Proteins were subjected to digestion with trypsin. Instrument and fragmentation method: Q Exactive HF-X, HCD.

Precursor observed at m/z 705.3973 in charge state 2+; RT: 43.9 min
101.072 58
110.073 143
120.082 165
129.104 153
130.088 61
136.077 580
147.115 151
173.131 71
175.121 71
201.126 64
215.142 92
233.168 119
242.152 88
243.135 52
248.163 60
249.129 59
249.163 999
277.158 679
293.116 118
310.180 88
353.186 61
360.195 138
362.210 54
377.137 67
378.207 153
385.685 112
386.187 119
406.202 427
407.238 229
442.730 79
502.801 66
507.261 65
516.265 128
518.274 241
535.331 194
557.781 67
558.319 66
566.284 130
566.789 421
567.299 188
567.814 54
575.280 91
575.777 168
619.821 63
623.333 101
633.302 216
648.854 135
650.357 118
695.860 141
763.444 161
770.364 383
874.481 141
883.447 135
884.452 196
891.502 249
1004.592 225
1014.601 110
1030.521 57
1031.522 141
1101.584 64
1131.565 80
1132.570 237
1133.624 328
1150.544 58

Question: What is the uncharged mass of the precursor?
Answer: A neutral mass of 1408.780 Da follows from (m/z − 1.00728) × 2.

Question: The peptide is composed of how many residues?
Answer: It has 11 residues.

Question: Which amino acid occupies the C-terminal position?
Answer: Lysine (K).

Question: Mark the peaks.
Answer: y1 +K 147.115, y2 +Y 310.180, y3 +P 407.238, y4 +K 535.331, y5 +D 650.357, y6 +L 763.444, y7 +Q 891.502, y8 +I 1004.592, y8++ 502.801, y9 +E 1133.624, y10++ +Y 648.854, b2 +LY 277.158, b3 +E 406.202, y1-H2O 129.104, y1-NH3 130.088, y7-NH3 874.481, y9-H2O++ 558.319, b10-H2O++ 623.333, a2 249.163, a3 378.207, EI-CO internal 215.142, IQ internal 242.152, EI internal 243.135, YE internal 293.116, Imm-Q 101.072, Imm-Y 136.077

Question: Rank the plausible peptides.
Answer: LYEIQLDKPYK
P(correct): 0.99
Likely also present: YLTFLHDAGTNR/2 at m/z 704.36, with y1 175.121, y5 518.274, y6 633.302, y7 770.364, y8 883.447, y9 1030.521, y10 1131.565